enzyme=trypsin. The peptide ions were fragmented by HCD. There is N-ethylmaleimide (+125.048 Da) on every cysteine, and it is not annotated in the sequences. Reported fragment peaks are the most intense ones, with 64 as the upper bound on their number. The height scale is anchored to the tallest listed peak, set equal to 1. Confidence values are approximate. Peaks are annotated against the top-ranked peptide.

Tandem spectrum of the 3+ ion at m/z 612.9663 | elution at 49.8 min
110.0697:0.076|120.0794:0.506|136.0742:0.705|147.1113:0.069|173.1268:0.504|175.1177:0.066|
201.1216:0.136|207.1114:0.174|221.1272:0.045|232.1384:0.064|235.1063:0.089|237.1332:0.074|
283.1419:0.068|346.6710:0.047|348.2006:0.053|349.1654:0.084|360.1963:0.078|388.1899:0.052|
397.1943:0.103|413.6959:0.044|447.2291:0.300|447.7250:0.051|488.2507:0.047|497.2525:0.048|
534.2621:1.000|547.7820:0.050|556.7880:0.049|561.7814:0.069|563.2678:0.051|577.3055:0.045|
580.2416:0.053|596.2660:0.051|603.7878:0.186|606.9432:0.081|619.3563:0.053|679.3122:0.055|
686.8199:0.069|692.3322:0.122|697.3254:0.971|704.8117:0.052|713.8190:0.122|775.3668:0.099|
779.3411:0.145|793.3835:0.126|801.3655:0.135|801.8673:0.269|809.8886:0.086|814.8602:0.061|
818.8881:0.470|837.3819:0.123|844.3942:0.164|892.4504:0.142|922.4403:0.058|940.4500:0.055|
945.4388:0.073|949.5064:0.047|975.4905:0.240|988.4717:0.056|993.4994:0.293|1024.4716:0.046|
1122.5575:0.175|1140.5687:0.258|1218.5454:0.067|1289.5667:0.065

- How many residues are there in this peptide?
  Number of residues: 17.

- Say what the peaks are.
  110.07: immonium H
120.08: immonium F
136.07: immonium Y
173.13: a2
175.12: y1
201.12: b2
232.14: y2
348.20: internal PLH
349.17: y6^2+
360.20: y3
413.70: y7-H2O^2+
447.23: y4
488.25: b10-H2O^2+
497.25: b10^2+
534.26: y5
561.78: b11-H2O^2+
577.31: internal PLHASA
619.36: b6
679.31: y6-H2O
697.33: y6
704.81: y13-H2O^2+
713.82: y13^2+
809.89: y15-H2O^2+
818.89: y15^2+
844.39: y7
892.45: b9
945.44: y8
975.49: b10-H2O
993.50: b10
1122.56: b11-H2O
1140.57: b11
1218.55: y11
1289.57: y12

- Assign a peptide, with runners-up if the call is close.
    SLPLHASADTFYSSQGR - 99%

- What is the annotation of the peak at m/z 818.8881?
  m/z: 818.8881 | Ion: y15^2+ | Description: the last 15 residues (PLHASADTFYSSQGR), charge 2+

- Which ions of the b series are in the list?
  b2, b6, b9, b10 and b11.

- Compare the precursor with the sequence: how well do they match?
  Since the calculated m/z is 612.9674, the error works out to -1.7 ppm.